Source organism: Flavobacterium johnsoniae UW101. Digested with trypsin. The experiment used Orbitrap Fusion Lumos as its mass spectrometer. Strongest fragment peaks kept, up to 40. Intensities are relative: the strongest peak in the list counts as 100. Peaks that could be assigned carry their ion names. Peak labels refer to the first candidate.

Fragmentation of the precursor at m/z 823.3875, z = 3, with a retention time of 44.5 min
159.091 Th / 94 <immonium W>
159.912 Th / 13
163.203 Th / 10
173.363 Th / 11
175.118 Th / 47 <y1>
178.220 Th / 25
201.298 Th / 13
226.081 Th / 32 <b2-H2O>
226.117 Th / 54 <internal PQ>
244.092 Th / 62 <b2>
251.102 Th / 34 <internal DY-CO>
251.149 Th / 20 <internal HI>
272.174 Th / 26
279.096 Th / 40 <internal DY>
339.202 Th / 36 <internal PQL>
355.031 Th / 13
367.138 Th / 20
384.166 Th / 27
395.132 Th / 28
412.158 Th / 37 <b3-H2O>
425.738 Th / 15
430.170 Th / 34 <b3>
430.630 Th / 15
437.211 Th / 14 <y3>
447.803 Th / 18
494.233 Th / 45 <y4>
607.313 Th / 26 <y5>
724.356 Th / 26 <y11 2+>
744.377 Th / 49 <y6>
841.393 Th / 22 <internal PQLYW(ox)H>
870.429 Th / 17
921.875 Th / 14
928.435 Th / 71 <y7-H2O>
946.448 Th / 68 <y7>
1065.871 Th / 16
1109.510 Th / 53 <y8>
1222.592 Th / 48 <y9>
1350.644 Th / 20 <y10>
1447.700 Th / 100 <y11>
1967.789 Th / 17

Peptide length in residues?
Residue count: 19.

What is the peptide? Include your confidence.
* ENWIDYVTPQLYW(ox)HIGFDR	0.90

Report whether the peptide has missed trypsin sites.
No missed sites.

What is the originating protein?
Glycosyl hydrolase-like 10 domain-containing protein (Fjoh_4809, A5FAG6), residues 287 to 305.